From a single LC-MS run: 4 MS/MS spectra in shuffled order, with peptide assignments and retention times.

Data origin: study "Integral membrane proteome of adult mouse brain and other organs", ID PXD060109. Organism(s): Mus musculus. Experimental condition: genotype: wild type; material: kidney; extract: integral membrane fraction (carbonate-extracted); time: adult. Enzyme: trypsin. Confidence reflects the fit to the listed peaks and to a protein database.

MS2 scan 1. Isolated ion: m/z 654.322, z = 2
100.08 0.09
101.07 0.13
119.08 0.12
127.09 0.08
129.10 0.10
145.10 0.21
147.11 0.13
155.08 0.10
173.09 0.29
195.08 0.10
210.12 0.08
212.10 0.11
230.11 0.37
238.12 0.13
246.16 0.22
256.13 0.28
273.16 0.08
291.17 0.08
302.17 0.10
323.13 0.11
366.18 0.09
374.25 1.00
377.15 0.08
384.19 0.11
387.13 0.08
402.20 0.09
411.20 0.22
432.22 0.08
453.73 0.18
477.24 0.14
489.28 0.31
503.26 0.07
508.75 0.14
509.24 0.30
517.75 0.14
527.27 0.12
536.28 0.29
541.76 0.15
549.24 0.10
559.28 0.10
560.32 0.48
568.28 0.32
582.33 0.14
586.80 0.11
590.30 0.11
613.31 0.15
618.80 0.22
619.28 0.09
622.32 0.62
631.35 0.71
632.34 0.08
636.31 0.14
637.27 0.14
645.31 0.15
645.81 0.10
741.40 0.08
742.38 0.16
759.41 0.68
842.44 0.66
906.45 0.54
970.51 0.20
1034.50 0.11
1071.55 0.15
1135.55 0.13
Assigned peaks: y(1) (147.11), y(3) (374.25), y(4) (489.28), y(5) (560.32), y(6) (631.35), y(7) (759.41), y(8) (906.45), y(8) 2+ (453.73), y(9) (1034.50), y(9) 2+ (517.75), y(10) (1135.55), y(10) 2+ (568.28), y(11) 2+ (618.80), b(2) (173.09), b(4) (402.20), b(5) (549.24), y(1)-H2O (129.10), y(7)-H2O (741.40), y(7)-NH3 (742.38), y(8)-CH4SO (842.44), y(9)-CH4SO (970.51), y(9)-H2O 2+ (508.75), y(9)-NH3 2+ (509.24), y(10)-CH4SO (1071.55), y(10)-CH4SO 2+ (536.28), y(11)-CH4SO 2+ (586.80), b(2)-H2O (155.08), b(3)-H2O (256.13), b(4)-H2O (384.19), a(2) (145.10), parent-CH4SO 2+ (622.32), parent-H2O 2+ (645.31), parent-NH3 2+ (645.81), internal-TQ-H2O (212.10), internal-TQ (230.11), internal-TQM[Oxidation] (377.15), immonium Q (101.07)
Candidate: ATTQM[Oxidation]QAADARK 0.99
Elution time: 25.2 minutes

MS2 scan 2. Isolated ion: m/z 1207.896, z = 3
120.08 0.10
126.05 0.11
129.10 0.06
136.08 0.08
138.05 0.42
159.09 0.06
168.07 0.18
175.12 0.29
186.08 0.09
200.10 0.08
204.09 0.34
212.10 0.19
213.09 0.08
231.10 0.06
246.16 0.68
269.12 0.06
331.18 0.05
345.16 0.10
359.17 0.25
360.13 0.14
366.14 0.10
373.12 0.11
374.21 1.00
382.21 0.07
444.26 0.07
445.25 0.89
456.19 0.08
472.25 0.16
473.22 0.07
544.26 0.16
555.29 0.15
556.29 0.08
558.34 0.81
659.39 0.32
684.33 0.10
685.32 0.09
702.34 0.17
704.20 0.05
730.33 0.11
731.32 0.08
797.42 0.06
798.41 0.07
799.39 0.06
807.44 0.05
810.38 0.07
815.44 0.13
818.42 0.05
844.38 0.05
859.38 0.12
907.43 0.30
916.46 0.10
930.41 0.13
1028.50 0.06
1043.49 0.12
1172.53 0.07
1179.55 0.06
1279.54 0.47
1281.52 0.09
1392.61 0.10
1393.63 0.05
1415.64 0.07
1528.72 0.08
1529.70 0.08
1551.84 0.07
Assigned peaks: y(1) (175.12), y(2) (246.16), y(3) (374.21), y(4) (445.25), y(5) (558.34), y(6) (659.39), y(7) (810.38), y(8) (907.43), y(11) (1279.54), y(12) (1392.61), b(2) (200.10), b(3) (360.13), b(4) (473.22), b(5) (544.26), b(6) (730.33), b(7) (859.38), b(8) (930.41), b(9) (1043.49), b(10) (1172.53), b(12) (1415.64), b(13) (1528.72), b(4)-NH3 (456.19), a(6) (702.34), internal-PN (212.10), internal-PD (213.09), internal-TE (231.10), internal-C[Carbamidomethyl]LA (345.16), internal-PNF (359.17), internal-PDC[Carbamidomethyl] (373.12), internal-LPNF (472.25), immonium F (120.08), immonium W (159.09)
Candidate: AQC[Carbamidomethyl]LAWEALEDQLPNFLTELPDC[Carbamidomethyl]PC[Trioxidation]TLAQAR 0.90
Elution time: 143.4 minutes

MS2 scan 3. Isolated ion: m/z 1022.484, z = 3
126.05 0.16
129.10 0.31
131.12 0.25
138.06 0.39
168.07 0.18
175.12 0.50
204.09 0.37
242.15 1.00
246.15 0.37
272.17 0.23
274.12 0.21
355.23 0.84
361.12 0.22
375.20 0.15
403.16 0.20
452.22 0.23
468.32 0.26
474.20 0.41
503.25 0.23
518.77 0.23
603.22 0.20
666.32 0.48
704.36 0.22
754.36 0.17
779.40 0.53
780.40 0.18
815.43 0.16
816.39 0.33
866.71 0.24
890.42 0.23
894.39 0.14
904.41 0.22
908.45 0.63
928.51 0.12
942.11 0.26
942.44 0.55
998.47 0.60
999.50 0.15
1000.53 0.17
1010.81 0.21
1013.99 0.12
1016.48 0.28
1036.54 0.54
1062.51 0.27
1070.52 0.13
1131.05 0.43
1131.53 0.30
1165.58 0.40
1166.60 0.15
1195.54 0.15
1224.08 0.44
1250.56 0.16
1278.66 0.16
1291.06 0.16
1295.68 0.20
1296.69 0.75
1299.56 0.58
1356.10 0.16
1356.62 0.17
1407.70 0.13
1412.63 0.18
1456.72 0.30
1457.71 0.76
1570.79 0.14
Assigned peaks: y(1) (175.12), y(2) (246.15), y(3) (375.20), y(4) (503.25), y(5) (666.32), y(6) (779.40), y(7) (908.45), y(8) (1036.54), y(8) 2+ (518.77), y(9) (1165.58), y(10) (1278.66), y(11) (1407.70), y(11) 2+ (704.36), y(14) 2+ (890.42), y(16) 2+ (998.47), y(17) 2+ (1062.51), y(18) 2+ (1131.05), y(19) 2+ (1195.54), y(20) 2+ (1224.08), y(21) 2+ (1299.56), y(22) 2+ (1356.10), y(22) 3+ (904.41), y(23) 2+ (1412.63), b(2) (242.15), b(3) (355.23), b(4) (468.32), b(8) (942.44), b(9) (1070.52), b(15) 2+ (894.39), y(21)-NH3 2+ (1291.06), parent-H2O 3+ (1016.48), internal-GEHK (452.22)
Candidate: LQLLC[Trioxidation]GEHKSENEEELEKELYQEAR 0.90
Elution time: 106.7 minutes

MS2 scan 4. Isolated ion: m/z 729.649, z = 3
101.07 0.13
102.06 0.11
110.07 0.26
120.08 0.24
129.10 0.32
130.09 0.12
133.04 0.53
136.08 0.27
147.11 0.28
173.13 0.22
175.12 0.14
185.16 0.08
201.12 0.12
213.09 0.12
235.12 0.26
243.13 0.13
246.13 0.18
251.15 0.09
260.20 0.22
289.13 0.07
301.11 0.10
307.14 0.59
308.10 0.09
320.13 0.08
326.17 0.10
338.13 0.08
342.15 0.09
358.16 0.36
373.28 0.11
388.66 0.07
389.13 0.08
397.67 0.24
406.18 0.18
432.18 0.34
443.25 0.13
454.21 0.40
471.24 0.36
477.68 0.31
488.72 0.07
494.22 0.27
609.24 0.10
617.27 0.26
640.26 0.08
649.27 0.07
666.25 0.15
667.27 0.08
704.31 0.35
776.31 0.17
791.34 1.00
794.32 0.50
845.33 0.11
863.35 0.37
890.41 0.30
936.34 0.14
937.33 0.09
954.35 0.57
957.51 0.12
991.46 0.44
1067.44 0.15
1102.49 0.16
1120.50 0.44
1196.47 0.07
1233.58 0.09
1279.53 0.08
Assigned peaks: y(1) (147.11), y(2) (307.14), y(3) (454.21), y(4) (617.27), y(5) (704.31), y(6) (791.34), y(7) (890.41), y(8) (991.46), y(9) (1120.50), y(10) (1233.58), b(2) (235.12), b(4) (494.22), b(5) (609.24), b(7) (794.32), b(7) 2+ (397.67), b(8) (954.35), b(8) 2+ (477.68), b(9) (1067.44), b(11) 2+ (649.27), y(1)-H2O (129.10), y(1)-NH3 (130.09), y(2)-H2O (289.13), y(9)-H2O (1102.49), b(7)-H2O (776.31), b(7)-H2O 2+ (388.66), b(8)-H2O (936.34), b(8)-NH3 (937.33), b(11)-H2O (1279.53), b(11)-H2O 2+ (640.26), internal-TV-CO (173.13), internal-TV (201.12), internal-IE (243.13), internal-N[Deamidated]GQ (301.11), internal-FC[Carbamidomethyl] (308.10), internal-SSY-H2O (320.13), internal-SSY (338.13), internal-IETV (443.25), immonium Q (101.07), immonium E (102.06), immonium H (110.07), immonium F (120.08), immonium C(cam) (133.04), immonium Y (136.08)
Candidate: HPC[Carbamidomethyl]VN[Deamidated]GQC[Carbamidomethyl]IETVSSYFC[Carbamidomethyl]K 0.98
Elution time: 102.0 minutes